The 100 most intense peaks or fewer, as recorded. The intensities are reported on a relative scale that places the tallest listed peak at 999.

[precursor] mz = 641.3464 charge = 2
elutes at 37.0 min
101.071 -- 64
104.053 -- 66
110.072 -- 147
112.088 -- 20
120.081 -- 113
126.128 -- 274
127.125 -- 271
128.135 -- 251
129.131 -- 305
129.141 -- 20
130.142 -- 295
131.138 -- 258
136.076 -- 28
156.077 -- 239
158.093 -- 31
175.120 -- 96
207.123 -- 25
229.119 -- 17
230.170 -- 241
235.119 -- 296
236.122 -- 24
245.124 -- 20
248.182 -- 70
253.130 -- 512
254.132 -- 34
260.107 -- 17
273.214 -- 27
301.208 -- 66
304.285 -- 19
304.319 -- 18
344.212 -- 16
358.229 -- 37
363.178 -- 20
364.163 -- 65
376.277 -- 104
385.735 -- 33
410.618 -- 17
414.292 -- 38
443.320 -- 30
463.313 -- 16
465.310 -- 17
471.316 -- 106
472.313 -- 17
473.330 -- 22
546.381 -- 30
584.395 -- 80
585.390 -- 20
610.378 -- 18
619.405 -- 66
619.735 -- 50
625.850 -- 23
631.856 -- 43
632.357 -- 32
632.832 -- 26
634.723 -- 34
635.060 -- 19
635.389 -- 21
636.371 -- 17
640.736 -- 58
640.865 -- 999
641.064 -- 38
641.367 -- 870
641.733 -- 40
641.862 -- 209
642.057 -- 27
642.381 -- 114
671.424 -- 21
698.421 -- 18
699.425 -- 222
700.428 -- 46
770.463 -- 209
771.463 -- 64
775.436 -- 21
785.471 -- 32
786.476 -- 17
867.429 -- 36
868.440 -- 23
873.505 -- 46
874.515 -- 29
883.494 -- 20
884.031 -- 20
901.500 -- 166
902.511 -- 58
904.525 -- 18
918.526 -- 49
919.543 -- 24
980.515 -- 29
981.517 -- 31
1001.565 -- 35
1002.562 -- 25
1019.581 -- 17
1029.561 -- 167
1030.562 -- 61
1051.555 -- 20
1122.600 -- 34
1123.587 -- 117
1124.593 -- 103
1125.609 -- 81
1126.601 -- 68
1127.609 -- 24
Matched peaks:
m/z 101.07: imm Q
m/z 104.05: imm M
m/z 110.07: imm H
m/z 126.13: reporter ion
m/z 127.13: reporter ion
m/z 128.14: reporter ion
m/z 129.13: reporter ion
m/z 129.14: reporter ion
m/z 130.14: reporter ion
m/z 131.14: reporter ion
m/z 156.08: y1+
m/z 229.12: internal ID
m/z 230.17: whole tag
m/z 235.12: y2-H2O+
m/z 236.12: y2-H2O+ 13C
m/z 253.13: y2+
m/z 254.13: y2+ 13C
m/z 260.11: internal MQ
m/z 358.23: b2+
m/z 363.18: y3-H2O+
m/z 364.16: y3-NH3+
m/z 443.32: a3+
m/z 471.32: b3+
m/z 584.40: b4+
m/z 632.83: precursor-NH3++
m/z 699.43: b5+
m/z 700.43: b5+ 13C
m/z 770.46: b6+
m/z 771.46: b6+ 13C
m/z 873.51: a7+
m/z 874.52: a7+ 13C
m/z 883.49: b7-H2O+
m/z 901.50: b7+
m/z 902.51: b7+ 13C
m/z 1001.57: a8+
m/z 1002.56: a8+ 13C
m/z 1029.56: b8+
m/z 1030.56: b8+ 13C
Shortlist:
* (tmt)-GAIIDAMQPH: 0.99
Modified residues: a TMT 6/10/11-plex tag on the N-terminus; Molecular formula: C53[13C]4H93N14[15N]O16S; Theoretical neutral mass: 1280.6750 Da; Mass error: +2.5 ppm; Explained intensity: 53%; Cleavages seen: 8 of 9; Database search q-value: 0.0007; Protein's organism: Rattus norvegicus; Neutral mass: 1280.678 Da; Cleavage: one end was not made by the enzyme; Order not shown by the fragments: G1-A2

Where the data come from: The sample comes from Rattus norvegicus. Recorded for this sample: material: adenohypophysis; multiplexed conditions: negative control and GnRH (gonadorelin) treated. The proteins had been digested by trypsin. Fragmentation by HCD; spectra measured on Q Exactive HF.